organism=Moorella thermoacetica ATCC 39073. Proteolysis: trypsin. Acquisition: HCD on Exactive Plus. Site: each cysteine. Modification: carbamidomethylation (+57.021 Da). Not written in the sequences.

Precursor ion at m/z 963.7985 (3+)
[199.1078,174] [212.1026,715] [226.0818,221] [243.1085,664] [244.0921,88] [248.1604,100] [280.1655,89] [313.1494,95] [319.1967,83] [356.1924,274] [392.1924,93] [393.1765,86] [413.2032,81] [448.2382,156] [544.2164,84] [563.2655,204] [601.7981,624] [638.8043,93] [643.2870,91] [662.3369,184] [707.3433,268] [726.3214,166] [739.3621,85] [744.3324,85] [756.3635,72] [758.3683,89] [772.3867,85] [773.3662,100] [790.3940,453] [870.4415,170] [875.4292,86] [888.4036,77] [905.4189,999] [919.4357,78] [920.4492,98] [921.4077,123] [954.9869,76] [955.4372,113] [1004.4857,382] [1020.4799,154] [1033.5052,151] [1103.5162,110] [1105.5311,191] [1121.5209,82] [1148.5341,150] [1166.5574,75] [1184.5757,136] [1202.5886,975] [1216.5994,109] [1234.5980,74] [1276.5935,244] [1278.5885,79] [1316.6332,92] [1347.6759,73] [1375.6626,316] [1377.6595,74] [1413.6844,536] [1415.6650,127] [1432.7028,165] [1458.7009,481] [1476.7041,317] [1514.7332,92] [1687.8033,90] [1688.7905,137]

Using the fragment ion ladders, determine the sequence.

Charge 3+ and m/z 963.7985 put the neutral mass of the precursor at 2888.374 Da.

Beginning at water plus a proton (19.018), read the y ions from the C-terminus:
y2 248.1604: +229.1426 = a gap (could be K + T, in either order)
y3 319.1967: +71.0363 = A
y4 448.2382: +129.0415 = E
y5 563.2655: +115.0273 = D
y6 662.3369: +99.0714 = V
y7 790.3940: +128.0571 = Q
y8 905.4189: +115.0249 = D
y9 1004.4857: +99.0668 = V
y10 1105.5311: +101.0454 = T
y11 1202.5886: +97.0575 = P
y12 1316.6332: +114.0446 = N
y13 1413.6844: +97.0512 = P
y14 1514.7332: +101.0488 = T
Taking the last y ion from MH+ leaves 1374.65 = a gap that this step does not resolve

b series, reading in from the N-terminus, initial value a proton (1.007):
b2 243.1085: +242.1012 = a gap (could be N + Q, in either order)
b3 356.1924: +113.0839 = L/I
b 870.4415: +514.2491 = a gap that this step does not resolve
b 1033.5052: +163.0637 = Y
b 1148.5341: +115.0289 = D
b 1276.5935: +128.0594 = Q
b 1375.6626: +99.0691 = V
b 1476.7041: +101.0415 = T
b 1687.8033: +211.0992 = a gap (could be N + P, in either order)

From these steps alone: <gap 242.1012>L<gap 514.2491>YDQVTPNPTVDQVDEA<gap 229.1426>. L = Leu or Ile.

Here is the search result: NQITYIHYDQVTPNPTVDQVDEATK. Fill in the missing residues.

NQ accounts for the 242.1012 gap (calc. 242.102).
TYIH accounts for the 514.2491 gap (calc. 514.254).
TK accounts for the 229.1426 gap (calc. 229.143).
The peptide's calculated mass is 2888.383 Da.

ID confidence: high
Annotated peaks: 199.11 -> internal TP, 212.10 -> internal PN, 226.08 -> b2-NH3, 243.11 -> b2, 244.09 -> internal DQ, 248.16 -> y2, 313.15 -> internal TPN, 319.20 -> y3, 356.19 -> b3, 413.20 -> internal PTVD, 448.24 -> y4, 544.22 -> internal HYDQ, 563.27 -> y5, 601.80 -> y11²⁺, 638.80 -> b10²⁺, 662.34 -> y6, 707.34 -> y13²⁺, 772.39 -> y7-H2O, 773.37 -> y7-NH3, 790.39 -> y7, 870.44 -> b7, 905.42 -> y8, 1004.49 -> y9, 1033.51 -> b8, 1105.53 -> y10, 1148.53 -> b9, 1184.58 -> y11-H2O, 1202.59 -> y11, 1276.59 -> b10, 1316.63 -> y12, 1347.68 -> a11, 1375.66 -> b11, 1413.68 -> y13, 1458.70 -> b12-H2O, 1476.70 -> b12, 1514.73 -> y14, 1687.80 -> b14